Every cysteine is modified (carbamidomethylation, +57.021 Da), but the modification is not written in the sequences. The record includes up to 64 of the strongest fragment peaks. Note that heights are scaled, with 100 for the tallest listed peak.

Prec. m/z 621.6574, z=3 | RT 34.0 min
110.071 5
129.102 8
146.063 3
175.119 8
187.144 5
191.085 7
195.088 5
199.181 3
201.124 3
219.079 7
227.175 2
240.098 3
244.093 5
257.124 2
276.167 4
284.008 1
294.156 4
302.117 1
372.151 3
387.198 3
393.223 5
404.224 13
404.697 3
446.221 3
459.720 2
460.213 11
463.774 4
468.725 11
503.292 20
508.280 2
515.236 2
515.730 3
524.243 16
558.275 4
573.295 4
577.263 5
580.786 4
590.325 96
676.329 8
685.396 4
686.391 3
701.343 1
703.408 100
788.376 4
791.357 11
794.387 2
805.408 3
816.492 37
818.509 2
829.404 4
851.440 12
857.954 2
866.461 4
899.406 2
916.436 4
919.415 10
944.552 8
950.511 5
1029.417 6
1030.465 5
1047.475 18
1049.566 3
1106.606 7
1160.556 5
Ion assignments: 175.119 y1 +R, 276.167 y2 +T, 404.224 y3 +Q, 503.292 y4 +V, 590.325 y5 +S, 703.408 y6 +L, 816.492 y7 +L, 944.552 y8 +Q, 866.461 y15^2, 219.079 b2 +MS, 577.263 b5 +TKE, 676.329 b6 +V, 791.357 b7 +D, 919.415 b8 +Q, 460.213 b8^2, 1047.475 b9 +Q, 524.243 b9^2, 1160.556 b10 +L, 580.786 b10^2, 387.198 y3-NH3, 573.295 y5-NH3, 685.396 y6-H2O, 686.391 y6-NH3, 463.774 y8-H2O^2, 857.954 y15-NH3^2, 302.117 b3-H2O, 515.236 b9-H2O^2, 515.730 b9-NH3^2, 191.085 a2, 199.181 LL-CO internal, 201.124 LS internal, 227.175 LL internal, 244.093 DQ internal, 257.124 QQ internal, 372.151 DQQ internal, 446.221 STKE internal
Top candidate: MSTKEVDQQLLSVQTR (0.99)
Molecular formula: C77H135N23O28S
Precursor mass error: -3.4 ppm
Cleavages seen: 13 of 15
Source protein: Tubulin beta-1 chain (TUBB1, Q9H4B7)
Residues: 321-336
Stretches of unproven order: T3-E5

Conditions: Sampled organism(s): Homo sapiens. Protease: trypsin. Fragmentation technique: HCD.